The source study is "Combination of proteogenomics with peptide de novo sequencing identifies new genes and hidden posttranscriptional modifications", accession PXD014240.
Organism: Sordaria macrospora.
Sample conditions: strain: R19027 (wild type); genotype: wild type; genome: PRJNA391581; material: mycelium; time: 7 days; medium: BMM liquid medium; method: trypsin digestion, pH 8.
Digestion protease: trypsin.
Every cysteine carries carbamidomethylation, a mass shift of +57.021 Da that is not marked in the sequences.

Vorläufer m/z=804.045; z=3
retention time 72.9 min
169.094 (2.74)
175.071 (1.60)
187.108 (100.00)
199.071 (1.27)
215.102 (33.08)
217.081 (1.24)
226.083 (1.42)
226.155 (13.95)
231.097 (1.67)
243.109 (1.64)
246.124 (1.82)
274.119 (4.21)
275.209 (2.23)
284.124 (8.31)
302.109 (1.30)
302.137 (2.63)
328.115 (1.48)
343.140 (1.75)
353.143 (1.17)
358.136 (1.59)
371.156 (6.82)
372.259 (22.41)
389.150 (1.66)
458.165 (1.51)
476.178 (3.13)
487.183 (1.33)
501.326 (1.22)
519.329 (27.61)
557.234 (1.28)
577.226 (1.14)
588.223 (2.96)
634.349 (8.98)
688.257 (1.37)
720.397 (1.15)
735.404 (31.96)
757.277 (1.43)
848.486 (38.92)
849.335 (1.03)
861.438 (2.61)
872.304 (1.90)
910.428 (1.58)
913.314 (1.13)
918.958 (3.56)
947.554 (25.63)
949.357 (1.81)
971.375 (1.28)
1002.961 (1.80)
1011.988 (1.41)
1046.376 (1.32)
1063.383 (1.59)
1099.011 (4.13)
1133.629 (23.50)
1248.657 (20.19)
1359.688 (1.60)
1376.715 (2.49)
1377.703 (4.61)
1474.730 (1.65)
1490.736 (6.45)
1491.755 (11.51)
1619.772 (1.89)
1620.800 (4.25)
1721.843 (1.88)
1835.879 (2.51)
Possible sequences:
  DVSSWDTENQDWVITDFPKK	secure
PTMs: none
Formula: C108H156N26O37
Cleavages seen: 13 of 19
Taxon: Sordaria macrospora
Stretches of unproven order: D1-V2, S4-W5, D6-N9
What each peak is:
169.094 (2.74) <?>
175.071 (1.60) <internal-SS>
187.108 (100.00) <a2+>
199.071 (1.27) <internal-DT-H2O>
215.102 (33.08) <b2+>
217.081 (1.24) <internal-DT>
226.083 (1.42) <?>
226.155 (13.95) <internal-PK>
231.097 (1.67) <internal-TE>
243.109 (1.64) <internal-NQ>
246.124 (1.82) <internal-SW-CO>
274.119 (4.21) <internal-SW>
275.209 (2.23) <y2+>
284.124 (8.31) <b3-H2O+>
302.109 (1.30) <?>
302.137 (2.63) <b3+>
328.115 (1.48) <?>
343.140 (1.75) <?>
353.143 (1.17) <?>
358.136 (1.59) <internal-NQD>
371.156 (6.82) <b4-H2O+>
372.259 (22.41) <y3+>
389.150 (1.66) <?>
458.165 (1.51) <?>
476.178 (3.13) <internal-SSWD>
487.183 (1.33) <?>
501.326 (1.22) <?>
519.329 (27.61) <y4+>
557.234 (1.28) <b5-H2O+>
577.226 (1.14) <?>
588.223 (2.96) <?>
634.349 (8.98) <y5+>
688.257 (1.37) <?>
720.397 (1.15) <?>
735.404 (31.96) <y6+>
757.277 (1.43) <?>
848.486 (38.92) <y7+>
849.335 (1.03) <?>
861.438 (2.61) <?>
872.304 (1.90) <?>
910.428 (1.58) <?>
913.314 (1.13) <?>
918.958 (3.56) <?>
947.554 (25.63) <y8+>
949.357 (1.81) <?>
971.375 (1.28) <?>
1002.961 (1.80) <y16-NH3++>
1011.988 (1.41) <?>
1046.376 (1.32) <?>
1063.383 (1.59) <?>
1099.011 (4.13) <?>
1133.629 (23.50) <y9+>
1248.657 (20.19) <y10+>
1359.688 (1.60) <y11-NH3+>
1376.715 (2.49) <y11+>
1377.703 (4.61) <?>
1474.730 (1.65) <?>
1490.736 (6.45) <?>
1491.755 (11.51) <?>
1619.772 (1.89) <?>
1620.800 (4.25) <?>
1721.843 (1.88) <?>
1835.879 (2.51) <y15+>